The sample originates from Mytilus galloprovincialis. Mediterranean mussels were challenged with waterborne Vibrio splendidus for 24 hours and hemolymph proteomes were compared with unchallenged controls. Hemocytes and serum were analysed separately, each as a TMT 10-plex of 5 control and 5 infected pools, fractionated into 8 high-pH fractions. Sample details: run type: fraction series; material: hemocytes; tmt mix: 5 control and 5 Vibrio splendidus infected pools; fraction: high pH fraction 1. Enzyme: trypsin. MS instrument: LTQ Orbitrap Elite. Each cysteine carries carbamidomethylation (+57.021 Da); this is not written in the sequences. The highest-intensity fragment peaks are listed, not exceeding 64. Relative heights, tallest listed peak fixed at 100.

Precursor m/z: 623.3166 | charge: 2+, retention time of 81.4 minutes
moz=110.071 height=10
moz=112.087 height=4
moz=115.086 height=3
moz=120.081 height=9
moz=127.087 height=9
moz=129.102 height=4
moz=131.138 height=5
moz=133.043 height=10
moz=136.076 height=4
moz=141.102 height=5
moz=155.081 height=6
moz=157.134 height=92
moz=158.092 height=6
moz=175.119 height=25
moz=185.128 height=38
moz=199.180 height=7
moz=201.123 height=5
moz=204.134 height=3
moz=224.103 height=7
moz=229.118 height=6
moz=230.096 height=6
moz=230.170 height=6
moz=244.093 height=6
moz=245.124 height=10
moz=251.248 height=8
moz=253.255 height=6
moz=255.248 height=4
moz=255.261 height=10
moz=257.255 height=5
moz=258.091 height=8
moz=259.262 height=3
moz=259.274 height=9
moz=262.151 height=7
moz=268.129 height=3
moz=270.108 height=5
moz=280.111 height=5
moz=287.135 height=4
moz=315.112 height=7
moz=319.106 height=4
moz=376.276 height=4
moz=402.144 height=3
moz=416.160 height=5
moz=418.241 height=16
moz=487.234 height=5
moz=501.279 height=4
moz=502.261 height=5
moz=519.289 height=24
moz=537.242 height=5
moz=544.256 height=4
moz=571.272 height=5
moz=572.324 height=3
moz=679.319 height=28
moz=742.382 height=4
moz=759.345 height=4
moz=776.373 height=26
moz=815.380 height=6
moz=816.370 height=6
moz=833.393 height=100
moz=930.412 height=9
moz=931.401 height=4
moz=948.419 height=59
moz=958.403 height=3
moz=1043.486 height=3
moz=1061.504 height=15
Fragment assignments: y8 (833.393); a2 (157.134); y9 (948.419); b2 (185.128); y6 (679.319); y7 (776.373); y1 (175.119); y5 (519.289); y4 (418.241); y10 (1061.504); Imm-C(cam) (133.043); y2-NH3 (245.124); internal-GP-CO (127.087); y9-H2O (930.412); internal-PC (258.091); internal-GPC (315.112); y2 (262.151); y8-NH3 (816.370); internal-GP (155.081); y1-NH3 (158.092); internal-PC-CO (230.096); internal-ID (229.118); y8-H2O (815.380); internal-GPCT (416.160); internal-ID-CO (201.123); y5-NH3 (502.261); internal-DGP (270.108); y9-NH3 (931.401); internal-CTG (319.106); y7-NH3 (759.345); y5-H2O (501.279); Imm-R-NH3 (112.087); y10-H2O (1043.486)
Best hit: ALIDGPCTGVSR
Match probability: 99%
Precursor error: +0.3 ppm | Share of listed intensity explained: 78% | Backbone bonds with an ion: 9 of 11 | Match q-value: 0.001 | Protein: Large ribosomal subunit protein eL14 (MGAL_10B086281, A0A8B6G756) | Measured neutral mass: 1244.619 Da | Order taken from the database: A1-L2, G9-V10